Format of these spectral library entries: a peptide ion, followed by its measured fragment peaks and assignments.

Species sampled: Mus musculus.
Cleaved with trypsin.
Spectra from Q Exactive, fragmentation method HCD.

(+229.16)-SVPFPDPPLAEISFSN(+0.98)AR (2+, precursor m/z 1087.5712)
(120.08, 0.05) imm F
(158.09, 0.04) y1-NH3
(173.15, 0.04)
(175.12, 0.08) y1
(175.16, 0.03)
(176.16, 0.05)
(186.15, 0.03)
(188.16, 0.04)
(213.09, 0.04) int. PD
(217.13, 0.08) int. PF-CO
(229.13, 0.03) y2-NH3
(230.17, 0.45) intact tag
(245.13, 0.06) int. PF
(246.16, 0.44) y2
(287.19, 0.06)
(289.21, 0.25) a1
(299.19, 0.12)
(308.20, 0.04) int. PPL
(316.20, 0.03)
(317.20, 1.00) b1
(370.27, 0.07)
(379.23, 0.04) int. PPLA
(386.26, 0.04)
(388.28, 0.45) a2
(398.26, 0.13) b2-H2O
(416.27, 0.66) b2
(508.28, 0.07) int. PPLAE
(513.32, 0.04) b3
(621.36, 0.03) int. PPLAEI
(632.40, 0.11) a4
(651.84, 0.07) y12^2
(660.39, 0.13) b4
(682.31, 0.03) y6
(795.40, 0.06) y7
(872.47, 0.22) b6
(1057.52, 0.08)
(1205.62, 0.03) y11
(1284.66, 0.04) y12-H2O
(1285.66, 0.04) y12-H2O+i
(1302.67, 0.45) y12
Confidence: 0.99